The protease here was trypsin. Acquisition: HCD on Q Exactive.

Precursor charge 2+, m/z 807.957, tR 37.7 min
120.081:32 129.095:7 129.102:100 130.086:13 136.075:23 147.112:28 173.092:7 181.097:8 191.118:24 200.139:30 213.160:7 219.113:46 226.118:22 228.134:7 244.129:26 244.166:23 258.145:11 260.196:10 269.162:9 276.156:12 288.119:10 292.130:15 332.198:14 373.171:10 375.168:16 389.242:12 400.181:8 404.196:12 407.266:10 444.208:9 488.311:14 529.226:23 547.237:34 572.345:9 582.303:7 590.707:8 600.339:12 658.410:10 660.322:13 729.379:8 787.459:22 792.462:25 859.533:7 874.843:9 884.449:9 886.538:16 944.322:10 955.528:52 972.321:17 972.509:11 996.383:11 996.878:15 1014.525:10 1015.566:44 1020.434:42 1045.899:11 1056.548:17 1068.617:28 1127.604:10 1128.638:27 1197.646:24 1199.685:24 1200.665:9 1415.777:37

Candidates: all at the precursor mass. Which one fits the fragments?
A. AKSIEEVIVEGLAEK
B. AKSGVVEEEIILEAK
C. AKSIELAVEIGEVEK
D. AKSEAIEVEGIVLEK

Option D, AKSEAIEVEGIVLEK. Matched b and y fragment ions: 4 for A, 3 for B, 4 for C and 16 for D.

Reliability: confident
Explained peaks:
m/z 129.10: y1-H2O
m/z 1015.57: y9
m/z 1415.78: y13
m/z 200.14: b2
m/z 147.11: y1
m/z 1128.64: y10
m/z 1199.69: y11
m/z 787.46: y7
m/z 886.54: y8
m/z 488.31: y4
m/z 130.09: y1-NH3
m/z 389.24: y3
m/z 600.34: b6
m/z 276.16: y2
m/z 258.15: y2-H2O
m/z 288.12: int SEA
m/z 1014.53: b10
m/z 1127.60: b11
m/z 658.41: y6
m/z 269.16: b3-H2O
m/z 572.35: a6
m/z 729.38: b7
Likely co-fragmented peptide: SSDKEIYASVQFLK [z=2] - y2 260.20, y3 407.27, b5 547.24, b6 660.32, y7 792.46, y8 955.53, y9 1068.62